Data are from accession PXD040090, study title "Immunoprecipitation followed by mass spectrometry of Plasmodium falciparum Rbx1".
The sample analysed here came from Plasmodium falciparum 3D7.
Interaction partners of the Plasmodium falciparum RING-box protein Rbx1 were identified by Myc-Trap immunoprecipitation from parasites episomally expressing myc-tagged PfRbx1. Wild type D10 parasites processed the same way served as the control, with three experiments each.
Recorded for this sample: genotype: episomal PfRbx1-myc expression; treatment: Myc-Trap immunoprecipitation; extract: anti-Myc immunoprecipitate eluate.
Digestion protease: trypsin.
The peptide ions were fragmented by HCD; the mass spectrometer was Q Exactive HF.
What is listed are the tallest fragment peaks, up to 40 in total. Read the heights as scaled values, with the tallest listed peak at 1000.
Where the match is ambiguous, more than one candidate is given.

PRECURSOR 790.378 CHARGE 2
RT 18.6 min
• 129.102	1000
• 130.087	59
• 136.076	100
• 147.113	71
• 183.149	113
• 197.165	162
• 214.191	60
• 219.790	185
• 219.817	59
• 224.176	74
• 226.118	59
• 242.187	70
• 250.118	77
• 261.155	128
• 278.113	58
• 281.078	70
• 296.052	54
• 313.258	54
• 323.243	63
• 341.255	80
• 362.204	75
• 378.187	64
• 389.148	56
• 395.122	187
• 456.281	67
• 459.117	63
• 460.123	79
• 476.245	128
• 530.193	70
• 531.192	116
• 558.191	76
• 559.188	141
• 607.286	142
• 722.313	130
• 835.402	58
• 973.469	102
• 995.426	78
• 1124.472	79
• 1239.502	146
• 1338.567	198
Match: KIVDEC(cam)IDMNTNK 99%
Modifications: carbamidomethylation on C6
Chemical formula: C64H110N18O24S2
Intensity explained: 63%
Cleavages seen: 11 of 12
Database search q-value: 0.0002
Protein match: RNA-binding protein, putative (PF3D7_1360900.1, C0H5J5)
Protein positions: 88-100
Organism: Plasmodium falciparum
Neutral mass: 1578.741 Da
Matched peaks:
  129.102 y1-18
  130.087 y1-17
  147.113 y1
  214.191 a2
  224.176 b2-18
  242.187 b2
  261.155 y2
  313.258 a3
  323.243 b3-18
  341.255 b3
  362.204 y3
  389.148 internal C(cam)ID
  456.281 b4
  476.245 y4
  607.286 y5
  722.313 y6
  835.402 y7
  973.469 b8
  995.426 y8
  1124.472 y9
  1239.502 y10
  1338.567 y11